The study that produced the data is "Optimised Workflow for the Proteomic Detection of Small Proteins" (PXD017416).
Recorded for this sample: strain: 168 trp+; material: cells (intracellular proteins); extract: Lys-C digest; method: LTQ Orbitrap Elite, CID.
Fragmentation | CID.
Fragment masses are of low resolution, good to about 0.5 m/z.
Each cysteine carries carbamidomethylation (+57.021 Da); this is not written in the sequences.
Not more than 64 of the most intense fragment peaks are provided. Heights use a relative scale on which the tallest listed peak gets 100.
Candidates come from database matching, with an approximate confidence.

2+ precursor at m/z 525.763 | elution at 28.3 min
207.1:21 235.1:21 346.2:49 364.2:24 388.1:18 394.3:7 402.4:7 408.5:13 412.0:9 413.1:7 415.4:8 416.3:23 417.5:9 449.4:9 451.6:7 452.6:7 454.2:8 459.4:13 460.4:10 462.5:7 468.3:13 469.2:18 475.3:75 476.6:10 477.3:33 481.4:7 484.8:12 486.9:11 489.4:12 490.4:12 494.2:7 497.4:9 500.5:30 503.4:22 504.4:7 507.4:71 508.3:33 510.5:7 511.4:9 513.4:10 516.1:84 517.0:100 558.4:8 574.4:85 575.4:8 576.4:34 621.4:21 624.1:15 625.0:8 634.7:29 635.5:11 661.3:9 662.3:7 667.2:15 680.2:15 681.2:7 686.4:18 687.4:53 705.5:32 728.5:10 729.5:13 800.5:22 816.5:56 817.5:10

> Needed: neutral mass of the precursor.
Result 1049.511 Da; calc: (m/z − 1.00728) × 2.

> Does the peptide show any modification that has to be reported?
None to report.

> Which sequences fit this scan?
SFEIVEGNR
How sure: 99%

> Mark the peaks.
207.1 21 a2
235.1 21 b2
346.2 49 y3
364.2 24 b3
388.1 18 ?
394.3 7 ?
402.4 7 ?
408.5 13 ?
412.0 9 ?
413.1 7 ?
415.4 8 ?
416.3 23 ?
417.5 9 ?
449.4 9 ?
451.6 7 ?
452.6 7 ?
454.2 8 ?
459.4 13 ?
460.4 10 ?
462.5 7 ?
468.3 13 ?
469.2 18 ?
475.3 75 y4
476.6 10 ?
477.3 33 b4
481.4 7 ?
484.8 12 ?
486.9 11 ?
489.4 12 ?
490.4 12 ?
494.2 7 ?
497.4 9 ?
500.5 30 ?
503.4 22 ?
504.4 7 ?
507.4 71 ?
508.3 33 ?
510.5 7 ?
511.4 9 ?
513.4 10 ?
516.1 84 ?
517.0 100 parent-H2O 2+
558.4 8 b5-H2O
574.4 85 y5
575.4 8 y5 isotope
576.4 34 b5
621.4 21 ?
624.1 15 ?
625.0 8 ?
634.7 29 ?
635.5 11 ?
661.3 9 ?
662.3 7 ?
667.2 15 ?
680.2 15 ?
681.2 7 ?
686.4 18 ?
687.4 53 y6
705.5 32 b6
728.5 10 ?
729.5 13 ?
800.5 22 ?
816.5 56 y7
817.5 10 y7 isotope

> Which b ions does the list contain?
b2, b3, b4, b5 and b6.